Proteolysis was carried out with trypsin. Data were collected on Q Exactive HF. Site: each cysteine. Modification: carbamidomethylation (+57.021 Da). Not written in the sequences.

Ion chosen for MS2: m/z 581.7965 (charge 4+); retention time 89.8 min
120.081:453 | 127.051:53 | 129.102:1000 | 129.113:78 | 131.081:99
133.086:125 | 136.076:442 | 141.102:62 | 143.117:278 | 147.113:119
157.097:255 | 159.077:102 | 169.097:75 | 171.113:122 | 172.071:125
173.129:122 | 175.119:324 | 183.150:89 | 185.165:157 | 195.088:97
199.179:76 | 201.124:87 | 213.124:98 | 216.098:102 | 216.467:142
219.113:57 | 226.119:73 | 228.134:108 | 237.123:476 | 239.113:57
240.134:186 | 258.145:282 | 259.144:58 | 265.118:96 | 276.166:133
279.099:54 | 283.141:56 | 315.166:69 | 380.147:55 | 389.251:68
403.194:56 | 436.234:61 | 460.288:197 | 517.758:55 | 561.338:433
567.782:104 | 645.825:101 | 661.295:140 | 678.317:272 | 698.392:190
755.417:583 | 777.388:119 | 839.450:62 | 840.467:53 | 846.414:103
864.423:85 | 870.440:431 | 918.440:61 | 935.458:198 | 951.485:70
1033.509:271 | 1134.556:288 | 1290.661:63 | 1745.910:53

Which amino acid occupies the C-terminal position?
Arginine, symbol R.

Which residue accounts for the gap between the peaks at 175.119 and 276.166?
That is a gap of 101.047, so it matches threonine (T) (residue mass 101.048).

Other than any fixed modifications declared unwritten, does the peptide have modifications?
No, none to report.

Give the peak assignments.
129.10 [int VG-CO], 129.11 [Imm-R], 131.08 [int SA-CO], 136.08 [Imm-Y], 143.12 [int AV-CO], 157.10 [int VG], 159.08 [int SA], 171.11 [int AV], 172.07 [int GN], 173.13 [int VT-CO], 175.12 [y1], 195.09 [int GH], 201.12 [int VT], 216.10 [int SQ], 228.13 [int AVG], 237.12 [int TY-CO], 239.11 [int HT], 240.13 [int VSA-H2O], 258.15 [int VSA], 259.14 [y2-NH3], 265.12 [int TY], 276.17 [y2], 279.10 [int YD], 315.17 [int SAVG], 380.15 [int TYD], 389.25 [y3], 460.29 [y4], 561.34 [y5], 567.78 [y10++], 645.83 [y12++], 661.30 [b6-NH3], 678.32 [b6], 698.39 [y6], 755.42 [y7], 777.39 [b7], 846.41 [b8-H2O], 864.42 [b8], 870.44 [y8], 918.44 [b9-NH3], 935.46 [b9], 1033.51 [y9], 1134.56 [y10], 1290.66 [y12]

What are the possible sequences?
KYSQGNVSAVGVTYDGHTALTR (0.99)

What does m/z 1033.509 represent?
Ion: y9. m/z: 1033.509. Corresponds to the last 9 residues (YDGHTALTR), charge 1+.

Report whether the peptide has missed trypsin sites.
Cleavage did not occur after K1; the total is 1.

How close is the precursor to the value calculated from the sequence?
That is an error of +0.5 ppm, since the calculated m/z is 581.7962.

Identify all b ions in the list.
b6, b7, b8 and b9.